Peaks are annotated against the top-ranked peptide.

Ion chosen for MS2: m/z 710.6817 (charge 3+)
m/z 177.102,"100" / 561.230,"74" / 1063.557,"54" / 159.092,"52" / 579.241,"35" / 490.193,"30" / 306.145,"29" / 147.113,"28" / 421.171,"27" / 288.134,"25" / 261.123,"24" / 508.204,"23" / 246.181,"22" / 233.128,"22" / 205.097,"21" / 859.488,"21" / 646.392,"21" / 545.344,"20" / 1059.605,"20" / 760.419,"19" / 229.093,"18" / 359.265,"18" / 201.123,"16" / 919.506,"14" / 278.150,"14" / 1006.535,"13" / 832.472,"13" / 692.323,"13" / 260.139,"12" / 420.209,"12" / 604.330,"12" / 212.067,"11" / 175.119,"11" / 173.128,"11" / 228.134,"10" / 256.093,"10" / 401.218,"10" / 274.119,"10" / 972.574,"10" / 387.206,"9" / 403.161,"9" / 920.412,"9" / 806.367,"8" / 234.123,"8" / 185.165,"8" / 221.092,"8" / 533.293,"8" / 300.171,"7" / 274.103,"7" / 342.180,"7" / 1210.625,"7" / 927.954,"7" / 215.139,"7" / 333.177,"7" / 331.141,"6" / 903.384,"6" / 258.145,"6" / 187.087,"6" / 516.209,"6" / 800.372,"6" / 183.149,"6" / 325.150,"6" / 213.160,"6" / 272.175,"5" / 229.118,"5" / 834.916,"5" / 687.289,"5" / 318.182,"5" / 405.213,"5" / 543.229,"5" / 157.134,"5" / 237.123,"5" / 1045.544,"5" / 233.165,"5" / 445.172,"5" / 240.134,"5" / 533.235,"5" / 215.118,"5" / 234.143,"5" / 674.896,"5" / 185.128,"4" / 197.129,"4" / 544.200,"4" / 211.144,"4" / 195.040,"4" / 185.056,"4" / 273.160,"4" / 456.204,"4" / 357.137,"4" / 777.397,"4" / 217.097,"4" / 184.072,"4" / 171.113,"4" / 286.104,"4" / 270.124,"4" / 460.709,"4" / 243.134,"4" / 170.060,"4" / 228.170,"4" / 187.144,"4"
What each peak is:
* 147.113 = y1
* 246.181 = y2
* 359.265 = y3
* 545.344 = y4
* 646.392 = y5
* 832.472 = y6
* 919.506 = y7
* 1006.535 = y8
* 1063.557 = y9
* 1210.625 = y10
* 205.097 = b1
* 306.145 = b2
* 421.171 = b3
* 508.204 = b4
* 579.241 = b5
* 692.323 = b6
* 806.367 = b7
* 920.412 = b8
* 228.170 = y2-H2O
* 1045.544 = y9-H2O
* 288.134 = b2-H2O
* 403.161 = b3-H2O
* 490.193 = b4-H2O
* 561.230 = b5-H2O
* 903.384 = b8-NH3
* 177.102 = a1
* 278.150 = a2
* 157.134 = int(AI-CO)
* 185.128 = int(AI)
* 185.165 = int(LV-CO)
* 213.160 = int(LV)
* 228.134 = int(IN)
* 229.093 = int(NN)
* 256.093 = int(DSA-H2O)
* 272.175 = int(WL-CO)
* 274.103 = int(DSA)
* 274.119 = int(SW)
* 300.171 = int(WL)
* 342.180 = int(INN)
* 401.218 = int(TWL)
* 159.092 = imm W
Peptide call: [Carbamidomethyl]-FTDSAINNFGSSWTWLVK [fairly confident]
Mods: carbamidomethylation on the N-terminus
Monoisotopic mass: 2129.0218 Da
Explained intensity: 65%
Cleavages seen: 17 of 17
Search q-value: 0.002
Protein's organism: Aliivibrio salmonicida

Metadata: Source species: Aliivibrio salmonicida LFI1238. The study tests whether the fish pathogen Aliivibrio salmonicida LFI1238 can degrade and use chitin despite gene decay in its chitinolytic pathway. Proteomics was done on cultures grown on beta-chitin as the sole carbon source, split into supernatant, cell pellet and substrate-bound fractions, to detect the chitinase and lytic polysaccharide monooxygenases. Experimental condition: strain: LFI1238; medium: minimal medium with 1% beta-chitin as sole carbon source; time: mid-exponential phase. The enzyme used for digestion was trypsin. The peptide ions were fragmented by HCD; the mass spectrometer was Q Exactive.